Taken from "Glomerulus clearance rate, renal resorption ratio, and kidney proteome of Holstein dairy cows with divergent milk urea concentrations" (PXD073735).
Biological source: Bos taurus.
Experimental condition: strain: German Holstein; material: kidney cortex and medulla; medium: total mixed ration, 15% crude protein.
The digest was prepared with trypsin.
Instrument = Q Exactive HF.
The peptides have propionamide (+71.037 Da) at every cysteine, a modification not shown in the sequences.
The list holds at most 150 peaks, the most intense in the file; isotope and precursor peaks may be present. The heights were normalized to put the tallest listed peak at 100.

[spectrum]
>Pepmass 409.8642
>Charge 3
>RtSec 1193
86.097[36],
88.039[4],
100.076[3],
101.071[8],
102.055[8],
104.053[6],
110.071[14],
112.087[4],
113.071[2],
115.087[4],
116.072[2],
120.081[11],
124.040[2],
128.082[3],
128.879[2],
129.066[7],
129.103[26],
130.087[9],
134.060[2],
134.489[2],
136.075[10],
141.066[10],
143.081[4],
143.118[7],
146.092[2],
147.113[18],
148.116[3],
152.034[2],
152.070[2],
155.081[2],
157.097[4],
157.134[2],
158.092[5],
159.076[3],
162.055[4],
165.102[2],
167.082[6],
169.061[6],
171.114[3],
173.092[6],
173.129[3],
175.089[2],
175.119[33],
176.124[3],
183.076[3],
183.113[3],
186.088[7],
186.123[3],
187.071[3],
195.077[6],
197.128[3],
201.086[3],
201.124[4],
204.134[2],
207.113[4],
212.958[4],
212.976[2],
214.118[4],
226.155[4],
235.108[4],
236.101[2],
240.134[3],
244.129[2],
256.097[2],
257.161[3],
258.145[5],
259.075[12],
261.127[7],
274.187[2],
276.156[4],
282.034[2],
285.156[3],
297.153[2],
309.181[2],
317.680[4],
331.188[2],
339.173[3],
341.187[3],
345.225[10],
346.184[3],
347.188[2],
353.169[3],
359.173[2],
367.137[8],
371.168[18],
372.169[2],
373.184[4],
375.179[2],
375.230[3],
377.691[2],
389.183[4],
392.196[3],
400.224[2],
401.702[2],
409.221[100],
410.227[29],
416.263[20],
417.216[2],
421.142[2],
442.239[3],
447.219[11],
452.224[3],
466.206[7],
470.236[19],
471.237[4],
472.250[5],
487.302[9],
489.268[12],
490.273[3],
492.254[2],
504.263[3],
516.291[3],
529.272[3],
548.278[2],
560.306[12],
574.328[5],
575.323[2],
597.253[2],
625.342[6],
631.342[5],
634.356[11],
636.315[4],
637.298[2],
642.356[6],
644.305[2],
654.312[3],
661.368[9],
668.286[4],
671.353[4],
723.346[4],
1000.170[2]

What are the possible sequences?
DNHVMAAGGVEK - almost certain

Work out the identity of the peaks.
m/z 129.103: y(1)-18
m/z 147.113: y(1)
m/z 110.071: imm H
m/z 489.268: y(5)
m/z 560.306: y(6)
m/z 130.087: y(1)-17
m/z 367.137: b(3)
m/z 102.055: imm E
m/z 466.206: b(4)
m/z 104.053: imm M
m/z 631.342: y(7)
m/z 258.145: y(2)-18
m/z 373.184: y(8)-17^2
m/z 276.156: y(2)
m/z 668.286: b(6)
m/z 88.039: a(1)
m/z 490.273: y(5) M+1
m/z 148.116: y(1) M+1
m/z 597.253: b(5)